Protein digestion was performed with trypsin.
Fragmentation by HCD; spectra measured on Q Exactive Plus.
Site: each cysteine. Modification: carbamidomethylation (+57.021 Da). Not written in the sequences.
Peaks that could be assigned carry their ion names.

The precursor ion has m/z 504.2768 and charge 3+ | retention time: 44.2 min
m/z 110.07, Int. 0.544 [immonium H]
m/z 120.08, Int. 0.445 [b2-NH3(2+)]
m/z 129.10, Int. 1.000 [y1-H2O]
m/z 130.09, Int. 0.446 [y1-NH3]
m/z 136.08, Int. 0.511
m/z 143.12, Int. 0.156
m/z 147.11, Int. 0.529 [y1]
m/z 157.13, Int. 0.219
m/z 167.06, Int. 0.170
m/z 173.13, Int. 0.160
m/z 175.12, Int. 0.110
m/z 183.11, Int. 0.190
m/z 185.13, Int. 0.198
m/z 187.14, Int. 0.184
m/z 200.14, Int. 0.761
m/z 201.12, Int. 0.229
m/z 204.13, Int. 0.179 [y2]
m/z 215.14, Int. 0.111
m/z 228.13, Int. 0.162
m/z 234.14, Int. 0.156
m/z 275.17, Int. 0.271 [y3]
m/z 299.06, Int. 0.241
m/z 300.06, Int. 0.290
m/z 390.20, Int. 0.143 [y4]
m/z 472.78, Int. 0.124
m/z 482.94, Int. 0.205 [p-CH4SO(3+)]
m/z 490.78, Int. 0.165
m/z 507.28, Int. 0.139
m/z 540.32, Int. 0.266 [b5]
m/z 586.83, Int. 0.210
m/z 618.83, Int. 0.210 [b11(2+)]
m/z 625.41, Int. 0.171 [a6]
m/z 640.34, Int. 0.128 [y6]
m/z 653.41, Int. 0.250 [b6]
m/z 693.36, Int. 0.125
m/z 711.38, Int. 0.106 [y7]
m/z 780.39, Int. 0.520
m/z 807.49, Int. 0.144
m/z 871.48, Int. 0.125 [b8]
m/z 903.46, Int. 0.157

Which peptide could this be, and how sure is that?
VRNIGIM[+15.9949]AHIDAGK
Probability: 99%

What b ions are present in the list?
b5, b6, b8 and b11.

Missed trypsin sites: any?
Missed cleavage count: 1; located after R2.

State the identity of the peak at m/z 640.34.
m/z 640.34, ion y6, the last 6 residues (HIDAGK), charge 1+.